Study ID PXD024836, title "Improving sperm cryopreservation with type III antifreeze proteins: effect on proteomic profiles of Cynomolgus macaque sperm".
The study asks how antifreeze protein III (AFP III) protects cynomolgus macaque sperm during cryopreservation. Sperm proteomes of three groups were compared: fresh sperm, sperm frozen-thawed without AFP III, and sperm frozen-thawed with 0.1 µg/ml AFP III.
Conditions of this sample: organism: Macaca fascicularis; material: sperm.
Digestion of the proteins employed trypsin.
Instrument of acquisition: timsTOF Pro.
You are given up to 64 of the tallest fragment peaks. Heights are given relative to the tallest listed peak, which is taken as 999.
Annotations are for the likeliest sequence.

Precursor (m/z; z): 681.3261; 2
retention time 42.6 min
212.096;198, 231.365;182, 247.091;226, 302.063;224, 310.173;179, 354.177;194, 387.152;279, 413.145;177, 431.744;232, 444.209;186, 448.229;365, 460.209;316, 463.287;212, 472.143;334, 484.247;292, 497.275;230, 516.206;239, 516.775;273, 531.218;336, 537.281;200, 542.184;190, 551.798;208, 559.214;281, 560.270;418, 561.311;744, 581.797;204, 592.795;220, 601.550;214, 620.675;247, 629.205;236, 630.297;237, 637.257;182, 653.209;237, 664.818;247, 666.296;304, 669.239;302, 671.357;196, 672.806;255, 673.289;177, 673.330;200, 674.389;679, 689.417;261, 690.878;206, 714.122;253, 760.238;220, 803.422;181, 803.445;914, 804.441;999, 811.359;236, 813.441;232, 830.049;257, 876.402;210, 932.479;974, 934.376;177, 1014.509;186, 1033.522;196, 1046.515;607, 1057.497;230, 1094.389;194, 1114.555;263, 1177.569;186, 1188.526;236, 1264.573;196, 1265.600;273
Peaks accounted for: 448.229 y3, 561.311 y4, 674.389 y5, 803.445 y6, 932.479 y7, 1046.515 y8, 1177.569 y9, 1264.573 y10, 559.214 b5, 413.145 b4-NH3, 542.184 b5-NH3, 531.218 a5, 672.806 precursor-NH3++
Top candidate: PSMNEELIC[+57.0215]LR
ID confidence: very high
Close rivals: -
PTMs: carbamidomethylation on C9; Precursor error: -7.5 ppm; Precursor neutral mass: 1360.638 Da; Peptide ends: one end was not made by the enzyme